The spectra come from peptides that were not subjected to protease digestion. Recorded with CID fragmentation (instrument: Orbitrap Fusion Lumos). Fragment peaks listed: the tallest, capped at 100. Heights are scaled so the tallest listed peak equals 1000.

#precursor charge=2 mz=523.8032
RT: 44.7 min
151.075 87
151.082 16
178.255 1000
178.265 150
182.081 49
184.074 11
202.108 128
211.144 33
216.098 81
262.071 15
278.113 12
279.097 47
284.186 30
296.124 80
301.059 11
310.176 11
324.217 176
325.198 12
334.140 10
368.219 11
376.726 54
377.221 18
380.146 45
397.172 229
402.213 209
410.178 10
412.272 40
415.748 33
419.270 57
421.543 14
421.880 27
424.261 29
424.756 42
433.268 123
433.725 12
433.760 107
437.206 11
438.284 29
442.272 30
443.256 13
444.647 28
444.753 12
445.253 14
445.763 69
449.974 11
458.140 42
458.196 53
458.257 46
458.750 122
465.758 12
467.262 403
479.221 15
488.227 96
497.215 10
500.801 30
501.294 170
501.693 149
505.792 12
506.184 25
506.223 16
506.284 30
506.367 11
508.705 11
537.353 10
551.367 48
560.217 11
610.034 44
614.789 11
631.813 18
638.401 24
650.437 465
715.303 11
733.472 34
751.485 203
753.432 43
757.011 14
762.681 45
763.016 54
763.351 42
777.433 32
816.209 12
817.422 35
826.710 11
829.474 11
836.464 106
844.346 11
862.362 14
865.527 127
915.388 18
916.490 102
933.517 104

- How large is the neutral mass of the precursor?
  1045.592 Da; that is (m/z − 1.00728) times 2.

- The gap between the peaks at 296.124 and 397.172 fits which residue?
  Observed difference: 101.048. Matching residue: threonine (T). Residue mass: 101.048.

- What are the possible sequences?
  IPARIVTNY
Estimated probability: 0.99
Next best: none found

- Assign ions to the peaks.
  y1 (182.081), b2 (211.144), internal TN (216.098), y2-H2O (278.113), y2-NH3 (279.097), y2 (296.124), internal PAR (325.198), y3-NH3 (380.146), y3 (397.172), b8-H2O++ (424.261), b8-NH3++ (424.756), b8++ (433.268), b4 (438.284), y8-H2O++ (458.257), y8-NH3++ (458.750), y8++ (467.262), internal PARIV (537.353), b5 (551.367), internal PARIVT (638.401), b6 (650.437), b7-H2O (733.472), b7 (751.485), y7 (836.464), b8 (865.527), y8-NH3 (916.490), y8 (933.517)